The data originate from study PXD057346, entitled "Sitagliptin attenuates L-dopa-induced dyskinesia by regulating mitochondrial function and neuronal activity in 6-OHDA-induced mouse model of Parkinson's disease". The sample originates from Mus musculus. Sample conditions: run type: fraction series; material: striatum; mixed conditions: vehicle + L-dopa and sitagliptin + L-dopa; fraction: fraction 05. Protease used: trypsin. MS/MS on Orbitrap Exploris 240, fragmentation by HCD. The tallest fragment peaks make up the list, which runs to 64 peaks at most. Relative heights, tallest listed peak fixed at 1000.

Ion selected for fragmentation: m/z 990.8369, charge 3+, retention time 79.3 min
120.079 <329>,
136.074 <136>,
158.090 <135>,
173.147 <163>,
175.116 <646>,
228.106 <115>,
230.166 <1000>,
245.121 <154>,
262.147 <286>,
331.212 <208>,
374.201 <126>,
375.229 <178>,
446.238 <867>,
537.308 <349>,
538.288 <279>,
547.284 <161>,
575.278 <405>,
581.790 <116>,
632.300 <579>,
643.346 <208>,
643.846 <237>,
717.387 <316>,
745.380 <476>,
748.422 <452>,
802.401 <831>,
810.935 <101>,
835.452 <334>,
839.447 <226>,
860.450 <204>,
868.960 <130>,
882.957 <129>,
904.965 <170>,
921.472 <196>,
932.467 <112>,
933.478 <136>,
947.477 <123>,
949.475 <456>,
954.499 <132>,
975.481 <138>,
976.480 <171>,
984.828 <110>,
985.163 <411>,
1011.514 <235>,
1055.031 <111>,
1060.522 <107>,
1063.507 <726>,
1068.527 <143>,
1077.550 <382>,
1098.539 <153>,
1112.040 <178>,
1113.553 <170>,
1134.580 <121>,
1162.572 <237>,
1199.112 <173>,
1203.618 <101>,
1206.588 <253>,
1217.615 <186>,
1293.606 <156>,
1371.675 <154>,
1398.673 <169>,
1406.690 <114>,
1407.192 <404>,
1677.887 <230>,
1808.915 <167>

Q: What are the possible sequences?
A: [+229.1629]-TDEGLGFNVMGGK[+229.1629]EQNSPIYISR, probability 0.99

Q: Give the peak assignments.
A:
- F immonium, 120.079
- Y immonium, 136.074
- y1-17, 158.090
- y1, 175.116
- whole tag, 230.166
- y2-17, 245.121
- y2, 262.147
- b1, 331.212
- internal-PIY, 374.201
- y3, 375.229
- b2, 446.238
- y4, 538.288
- a3, 547.284
- b3, 575.278
- b4, 632.300
- a5, 717.387
- b5, 745.380
- y6, 748.422
- b6, 802.401
- y12^2+, 810.935
- y7, 835.452
- y13^2+, 839.447
- b13^2+, 882.957
- y14^2+, 904.965
- a7, 921.472
- y8-17, 932.467
- b14^2+, 947.477
- b7, 949.475
- y15^2+, 954.499
- precursor-18^3+, 984.828
- precursor-17^3+, 985.163
- b15^2+, 1011.514
- y9-17, 1060.522
- b8, 1063.507
- b16^2+, 1068.527
- y9, 1077.550
- b17^2+, 1112.040
- y18^2+, 1113.553
- a9, 1134.580
- b9, 1162.572
- y10, 1206.588
- b10, 1293.606
- y13, 1677.887
- y14, 1808.915

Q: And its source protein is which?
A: Protein lin-7 homolog A (Lin7a, Q8JZS0), residues 114 to 136.

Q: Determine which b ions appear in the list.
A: b1, b2, b3, b4, b5, b6, b7, b8, b9, b10, b13, b14, b15, b16 and b17.

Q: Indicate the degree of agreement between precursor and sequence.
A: Using the theoretical m/z of 990.8514, one obtains an error of -14.6 ppm.

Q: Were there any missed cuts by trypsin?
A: 1 left uncut: after K13.